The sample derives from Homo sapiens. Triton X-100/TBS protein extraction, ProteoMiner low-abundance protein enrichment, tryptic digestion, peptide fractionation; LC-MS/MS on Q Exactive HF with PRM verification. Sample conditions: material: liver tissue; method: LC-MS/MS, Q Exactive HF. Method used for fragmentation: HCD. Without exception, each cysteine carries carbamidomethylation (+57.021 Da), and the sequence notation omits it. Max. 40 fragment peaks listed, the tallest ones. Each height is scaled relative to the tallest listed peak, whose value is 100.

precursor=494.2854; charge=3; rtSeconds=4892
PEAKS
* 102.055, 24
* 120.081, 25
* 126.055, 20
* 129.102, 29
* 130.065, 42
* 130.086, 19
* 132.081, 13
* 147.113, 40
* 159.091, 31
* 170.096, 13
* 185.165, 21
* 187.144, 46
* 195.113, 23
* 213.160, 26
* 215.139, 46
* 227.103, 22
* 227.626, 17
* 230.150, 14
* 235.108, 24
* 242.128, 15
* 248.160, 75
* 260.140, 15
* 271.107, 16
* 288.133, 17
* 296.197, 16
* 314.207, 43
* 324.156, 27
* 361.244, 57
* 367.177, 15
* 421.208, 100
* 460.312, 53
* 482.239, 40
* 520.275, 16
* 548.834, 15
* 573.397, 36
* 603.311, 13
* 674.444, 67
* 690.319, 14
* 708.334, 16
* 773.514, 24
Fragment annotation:
  147.113 y1 +K
  248.160 y2 +T
  361.244 y3 +L
  460.312 y4 +V
  573.397 y5 +L
  674.444 y6 +T
  773.514 y7 +V
  548.834 y10^2 +PPE
  288.133 b2 +WT
  482.239 b4 +PP
  708.334 b6 +PE
  129.102 y1-H2O
  130.086 y1-NH3
  230.150 y2-H2O
  367.177 b3-H2O
  690.319 b6-H2O
  260.140 a2
  185.165 int LV-CO
  187.144 int TL-CO
  195.113 int PP
  213.160 int LV
  215.139 int TL
  227.103 int PE
  296.197 int VTL-H2O
  314.207 int VTL
  324.156 int PPE
  421.208 int PPPE
  520.275 int PPPEV
  102.055 immonium E
  159.091 immonium W
Proposed peptide: WTPPPEVTLVLTK [0.99]
Molecular formula: C71H113N15O19
Calculated monoisotopic mass: 1479.8337 Da
Error: +0.4 ppm
Explained intensity: 83%
Bonds covered: 10 of 12
From protein: Protein disulfide-isomerase A4 (PDIA4, P13667)
Taxon: Homo sapiens
Precursor neutral mass: 1479.834 Da
Stretches of unproven order: W1-T2, P5-E6